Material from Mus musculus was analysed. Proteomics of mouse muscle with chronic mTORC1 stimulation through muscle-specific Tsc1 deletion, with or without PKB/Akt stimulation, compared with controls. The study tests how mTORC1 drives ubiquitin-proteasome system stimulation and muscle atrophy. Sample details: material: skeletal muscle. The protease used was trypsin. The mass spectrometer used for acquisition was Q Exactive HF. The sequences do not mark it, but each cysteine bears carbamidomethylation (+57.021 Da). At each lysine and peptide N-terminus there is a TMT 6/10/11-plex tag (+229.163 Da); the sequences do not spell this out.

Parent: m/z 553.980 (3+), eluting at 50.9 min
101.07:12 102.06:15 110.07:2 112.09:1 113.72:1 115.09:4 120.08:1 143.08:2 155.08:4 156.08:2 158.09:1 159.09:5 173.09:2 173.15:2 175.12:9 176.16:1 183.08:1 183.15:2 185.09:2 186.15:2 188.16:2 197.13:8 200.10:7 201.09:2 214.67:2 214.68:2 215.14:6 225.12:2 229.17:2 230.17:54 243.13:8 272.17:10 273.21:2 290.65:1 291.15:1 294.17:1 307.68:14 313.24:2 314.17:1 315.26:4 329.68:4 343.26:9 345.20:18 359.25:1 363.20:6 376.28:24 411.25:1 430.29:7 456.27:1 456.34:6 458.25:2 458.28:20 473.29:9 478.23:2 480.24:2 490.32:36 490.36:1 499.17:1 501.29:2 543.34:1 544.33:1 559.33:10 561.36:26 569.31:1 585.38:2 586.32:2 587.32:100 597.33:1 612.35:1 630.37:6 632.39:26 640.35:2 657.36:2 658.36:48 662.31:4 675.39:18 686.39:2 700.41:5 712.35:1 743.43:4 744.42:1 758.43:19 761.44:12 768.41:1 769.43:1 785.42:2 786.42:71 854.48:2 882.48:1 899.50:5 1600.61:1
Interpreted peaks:
376.28 → y1
490.32 → y2
561.36 → y3
632.39 → y4
761.44 → y5
345.20 → b1
458.28 → b2
587.32 → b3
658.36 → b4
786.42 → b5
899.50 → b6
359.25 → y1-17
473.29 → y2-17
544.33 → y3-17
743.43 → y5-18
569.31 → b3-18
640.35 → b4-18
768.41 → b5-18
882.48 → b6-17
430.29 → a2
559.33 → a3
630.37 → a4
758.43 → a5
115.09 → int. AA-28
143.08 → int. AA
173.09 → int. EA-28
183.08 → int. EA-18
200.10 → int. AQ
201.09 → int. EA
215.14 → int. LE-28
225.12 → int. LE-18
243.13 → int. LE
314.17 → int. LEA
101.07 → immonium Q
102.06 → immonium E
230.17 → cleaved tag
Shortlist:
#1 DLEAQIEAANK | 90%
Elemental formula: C66[13C]8H124N16[15N]2O24; Explained intensity: 77%; Bonds covered: 10 of 10; Protein match: Myosin-10 (Myh10, Q61879); Residues: 1628-1638; Taxon: Mus musculus; Stretches of unproven order: none